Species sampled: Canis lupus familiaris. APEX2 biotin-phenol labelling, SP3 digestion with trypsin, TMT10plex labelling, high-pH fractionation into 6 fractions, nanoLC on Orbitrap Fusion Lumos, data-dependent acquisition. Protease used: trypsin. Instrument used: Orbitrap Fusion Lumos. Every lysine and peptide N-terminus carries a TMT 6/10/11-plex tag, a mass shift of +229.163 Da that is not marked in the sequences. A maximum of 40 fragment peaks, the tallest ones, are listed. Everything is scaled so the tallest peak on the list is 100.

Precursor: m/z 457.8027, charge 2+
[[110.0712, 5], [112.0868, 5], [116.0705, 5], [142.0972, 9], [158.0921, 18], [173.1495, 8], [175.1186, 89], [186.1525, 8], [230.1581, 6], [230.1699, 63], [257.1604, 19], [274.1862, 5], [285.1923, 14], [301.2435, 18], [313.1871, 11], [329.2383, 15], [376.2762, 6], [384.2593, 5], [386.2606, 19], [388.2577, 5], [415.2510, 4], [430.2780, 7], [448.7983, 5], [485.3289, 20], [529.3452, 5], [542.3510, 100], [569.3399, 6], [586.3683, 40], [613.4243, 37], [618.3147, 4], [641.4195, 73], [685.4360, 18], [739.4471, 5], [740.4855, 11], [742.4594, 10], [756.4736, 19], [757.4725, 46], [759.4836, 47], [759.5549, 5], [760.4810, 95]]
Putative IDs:
1. VGVGVVR (0.99)
Modified residues: only the fixed ones
Chemical formula: C38[13C]4H76N11[15N]O10
Mass error: -0.4 ppm
Bond coverage: 6 of 6
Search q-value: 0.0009
Protein match: N(6)-L-threonylcarbamoyladenine synthase (OSGEP, A0A8I3PG21)
Location: 14-20
Taxon: Canis lupus
Precursor neutral mass: 913.591 Da
Order not shown by the fragments: none
Interpreted peaks:
[[110.0712, 5] ?, [112.0868, 5] immonium R-NH3, [116.0705, 5] ?, [142.0972, 9] ?, [158.0921, 18] y1-NH3, [173.1495, 8] ?, [175.1186, 89] y1, [186.1525, 8] ?, [230.1581, 6] ?, [230.1699, 63] intact tag, [257.1604, 19] y2-NH3, [274.1862, 5] y2, [285.1923, 14] ?, [301.2435, 18] a1, [313.1871, 11] int(GVGV), [329.2383, 15] b1, [376.2762, 6] ?, [384.2593, 5] ?, [386.2606, 19] b2, [388.2577, 5] ?, [415.2510, 4] ?, [430.2780, 7] y4, [448.7983, 5] prec-H2O(2+), [485.3289, 20] b3, [529.3452, 5] y5, [542.3510, 100] b4, [569.3399, 6] y6-NH3, [586.3683, 40] y6, [613.4243, 37] a5, [618.3147, 4] ?, [641.4195, 73] b5, [685.4360, 18] ?, [739.4471, 5] ?, [740.4855, 11] b6, [742.4594, 10] ?, [756.4736, 19] ?, [757.4725, 46] ?, [759.4836, 47] ?, [759.5549, 5] ?, [760.4810, 95] ?]